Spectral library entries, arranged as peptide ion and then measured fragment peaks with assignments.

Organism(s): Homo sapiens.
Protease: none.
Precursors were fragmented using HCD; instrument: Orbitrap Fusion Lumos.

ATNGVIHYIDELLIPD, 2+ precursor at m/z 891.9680
110.071 3 immonium H
120.081 6
126.055 4
129.102 9
136.076 6 immonium Y
138.055 4
168.069 7
178.259 32
183.149 1
186.076 3
190.051 8
204.087 5
212.102 1
213.087 1 y2-H2O
217.119 6
224.095 1
226.119 2
231.097 100 y2
245.076 1 internal-DE
274.091 6
344.158 1 b4
344.180 6 y3
358.161 1 internal-IDE
392.295 2
394.309 1
410.305 3
426.302 1
428.315 4
443.227 2 b5
446.326 1
464.335 1
542.775 2 b10^2
571.776 1
593.298 1
597.394 1
598.294 2 b11-H2O^2
607.297 4 b11^2
619.315 1
641.330 3
642.324 1
649.840 1
659.290 1
663.836 2 b12^2
665.374 1 a7
693.367 6 b7
771.369 4
796.405 1 y7-H2O
811.223 1
814.732 1
824.471 1
827.553 1
828.439 3 a8
839.387 1
844.443 1
845.731 1
856.430 10 b8
884.449 5
896.445 1
927.464 1
952.290 1
969.516 7 b9
984.186 1
997.527 1
998.541 1
1001.554 1
1041.512 1
1084.536 6 b10
1151.099 1
1155.588 1
1185.580 3
1213.585 24 b11
1255.643 1
1298.678 4 a12
1326.670 27 b12
1411.767 1 a13
1412.760 1 a13+i
1422.739 3 b13-NH3
1439.753 20 b13
1440.757 24 b13+i
1525.843 1
1552.842 10 b14
Est. probability: 0.99

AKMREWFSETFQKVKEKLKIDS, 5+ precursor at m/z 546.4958
110.071 6
120.081 60 immonium F
129.102 100
130.065 8
133.086 12
136.076 11
145.097 5
155.082 6
159.092 11 immonium W
173.092 5
177.112 5
178.264 7
189.087 4
200.140 8 b2
203.066 4 y2-H2O
217.082 5
221.077 7 y2
226.119 5
240.134 6
258.123 6
361.676 5
387.708 6
401.705 4 b6^2
461.243 11
462.256 7 y4
475.239 4 b7^2
488.292 4 y12^3
518.755 7 b8^2
521.976 9 y13^3
525.486 7
525.688 9
525.889 8
526.088 8
528.885 6
529.088 10
529.288 10
529.491 6
529.690 5
530.326 5 y9^2
532.489 7
532.691 6
532.890 4
542.895 6 p-H2O^5
543.094 17 p-NH3^5
543.294 23 p-NH3^5+i
543.494 19 p-NH3^5+2i
543.693 12 p-NH3^5+3i
549.320 11
575.341 7 y5
583.277 11 b9^2
586.093 4
588.330 4
594.004 7 y15^3
594.334 9 y15^3+i
594.381 11
594.875 10
597.374 4
603.272 11 internal-MREW
605.863 15
624.789 6
628.583 6
628.834 12
629.083 11
633.085 21
633.336 35
633.586 32
633.794 6
633.848 15
634.295 9
639.351 4
643.024 4 y16^3
643.356 7 y16^3+i
649.399 5 y11-H2O^2
649.893 12 y11-NH3^2
652.853 4
656.606 5
656.859 8
657.110 7
658.404 9 y11^2
660.856 4
661.106 7
661.356 8
665.110 8
665.360 10
698.901 11
703.436 4 y6
729.940 4
731.937 10 y12^2
734.420 9
750.338 8
757.421 7
782.462 11 y13^2
837.981 5 y14-H2O^2
838.477 6 y14-H2O^2+i
846.981 6 y14^2
871.464 6
890.500 8 y15^2
960.576 4 y8
966.415 5
984.546 4
Est. probability: 0.99

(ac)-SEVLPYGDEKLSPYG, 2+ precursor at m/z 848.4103
110.071 29
112.039 4
115.086 9
119.049 3
120.081 64
126.055 10
127.086 7
129.066 8
129.102 58
130.050 18 b1
130.065 9
136.076 67 immonium Y
138.055 8
141.102 11
155.082 11
157.097 8 internal-SP-CO
159.077 4
159.092 16
167.081 8 internal-SP-H2O
169.097 11
169.134 12
171.076 7
171.113 4
173.092 4
178.255 29
178.265 22
183.149 13 internal-LP-CO
185.092 12 internal-SP
185.128 4
185.164 6
186.087 7
187.144 8
195.113 4
197.128 9
199.071 11
201.123 7 internal-LS
211.144 9 internal-LP
212.103 10
213.087 7
215.139 4
226.119 13
226.155 7
228.134 4
233.128 26 internal-PY-CO
240.097 4
240.134 7
241.082 77 b2-H2O
259.092 33 b2
261.124 14 internal-PY
330.165 34 a3
336.155 29 y3
358.161 100 b3
423.187 3 y4
433.171 9 internal-PYGD
471.244 9 b4
543.277 7
562.215 9 internal-PYGDE
613.289 18 y11^2
630.312 8
664.366 10 y6
690.308 22 internal-PYGDEK
774.415 7
784.056 5
785.379 14
793.420 7
794.152 3
799.573 6
803.393 26
811.247 8
811.494 7
841.449 8
842.422 10
844.579 3
857.939 4
862.423 3
862.749 7
870.466 3
872.414 11
876.473 3
879.961 4
890.424 59 y8-H2O
907.476 7
915.208 3
927.462 7
953.849 6
958.169 4
965.452 13 y9
966.483 8
994.865 3
1003.514 6
1028.985 6
1053.533 3
1081.319 8
1128.514 7 y10
1133.605 7
1150.542 7
1159.597 7
1225.573 69 y11
1274.639 7
1338.654 8 y12
Est. probability: 0.99